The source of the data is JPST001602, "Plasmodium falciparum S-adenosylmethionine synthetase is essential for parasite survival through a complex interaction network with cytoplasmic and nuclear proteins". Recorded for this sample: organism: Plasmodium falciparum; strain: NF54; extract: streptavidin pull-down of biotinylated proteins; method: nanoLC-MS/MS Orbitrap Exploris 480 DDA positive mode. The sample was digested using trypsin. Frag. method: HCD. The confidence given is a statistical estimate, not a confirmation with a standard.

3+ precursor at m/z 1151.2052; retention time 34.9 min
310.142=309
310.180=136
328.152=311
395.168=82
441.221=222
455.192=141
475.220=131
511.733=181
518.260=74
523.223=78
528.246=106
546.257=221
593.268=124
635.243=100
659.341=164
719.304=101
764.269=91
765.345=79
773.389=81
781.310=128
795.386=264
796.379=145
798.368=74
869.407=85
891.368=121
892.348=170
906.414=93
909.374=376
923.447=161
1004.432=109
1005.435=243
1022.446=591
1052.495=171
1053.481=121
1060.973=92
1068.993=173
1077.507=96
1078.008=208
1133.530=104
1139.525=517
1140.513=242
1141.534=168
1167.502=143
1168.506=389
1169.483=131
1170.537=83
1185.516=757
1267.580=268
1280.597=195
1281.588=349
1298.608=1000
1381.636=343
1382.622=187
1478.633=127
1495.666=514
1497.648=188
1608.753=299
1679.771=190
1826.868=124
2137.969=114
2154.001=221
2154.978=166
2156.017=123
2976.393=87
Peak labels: 310.180 y2 +YK, 441.221 y3 +M, 795.386 y4 +K[+226.0776], 923.447 y5 +Q, 1052.495 y6 +E, 1139.525 y7 +S, 1267.580 y8 +Q, 1381.636 y9 +N, 1495.666 y10 +N, 1608.753 y11 +L, 1679.771 y12 +A, 1826.868 y13 +F, 2154.001 y16 +PET, 1077.507 y16++, 395.168 b3 +QEH, 523.223 b4 +Q, 781.310 b6 +EE, 909.374 b7 +Q, 455.192 b7++, 1022.446 b8 +I, 511.733 b8++, 1185.516 b9 +Y, 593.268 b9++, 1298.608 b10 +L, 906.414 y5-NH3, 1478.633 y10-NH3, 796.379 y11-NH3++, 1068.993 y16-NH3++, 635.243 b5-NH3, 891.368 b7-H2O, 892.348 b7-NH3, 1004.432 b8-H2O, 1005.435 b8-NH3, 1167.502 b9-H2O, 1168.506 b9-NH3, 1280.597 b10-H2O, 1281.588 b10-NH3, 310.142 int. PET-H2O, 328.152 int. PET, 475.220 int. PETF, 546.257 int. PETFA, 659.341 int. PETFAL, 1078.008 y16++ isotope
First choice: QEHQEEQIYLPETFALNNQSEQK[+226.0776]MYK
P(correct): 0.90
Modified residues: biotinylation on K23
Elemental formula: C151H227N39O50S2
Precursor mass error: +2.2 ppm
Backbone bonds with an ion: 19 of 25